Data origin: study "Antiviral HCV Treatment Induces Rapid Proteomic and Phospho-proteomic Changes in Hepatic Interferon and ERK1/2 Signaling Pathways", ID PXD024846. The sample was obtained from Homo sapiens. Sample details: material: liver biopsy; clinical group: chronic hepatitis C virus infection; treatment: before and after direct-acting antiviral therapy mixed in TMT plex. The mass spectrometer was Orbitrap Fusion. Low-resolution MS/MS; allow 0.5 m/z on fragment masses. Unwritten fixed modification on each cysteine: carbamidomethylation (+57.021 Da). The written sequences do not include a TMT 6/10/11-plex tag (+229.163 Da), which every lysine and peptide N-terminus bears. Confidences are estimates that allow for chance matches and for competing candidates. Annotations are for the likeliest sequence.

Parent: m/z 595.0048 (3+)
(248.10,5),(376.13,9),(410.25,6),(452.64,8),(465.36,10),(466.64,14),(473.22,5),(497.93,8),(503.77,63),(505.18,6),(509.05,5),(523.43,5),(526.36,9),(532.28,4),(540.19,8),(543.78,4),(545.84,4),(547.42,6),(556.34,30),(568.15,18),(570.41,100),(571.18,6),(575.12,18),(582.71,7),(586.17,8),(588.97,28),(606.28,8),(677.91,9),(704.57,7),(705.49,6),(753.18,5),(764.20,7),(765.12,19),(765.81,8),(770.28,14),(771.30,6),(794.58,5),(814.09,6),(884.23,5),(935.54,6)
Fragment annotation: 376.13 -> y1, 505.18 -> y2, 606.28 -> y3, 753.18 -> y4, 935.54 -> y6-H3PO4, 410.25 -> b3-H3PO4 2+, 466.64 -> b4-H3PO4 2+, 540.19 -> b5-H3PO4 2+
ID: KYS[Phospho]IFTEK, confident, 99%
Mods: phosphorylation on S3
Formula: C72[13C]12H135N13[15N]3O23P
Monoisotopic mass: 1781.9937 Da
Mass error: -0.6 ppm
Matched intensity: 12%
Source protein: Cysteine protease ATG4B (ATG4B, Q9Y4P1)
Residues: 32-39
Species: Homo sapiens
Observed mass: 1781.993 Da
Order not fixed by the main ion series: K1-I4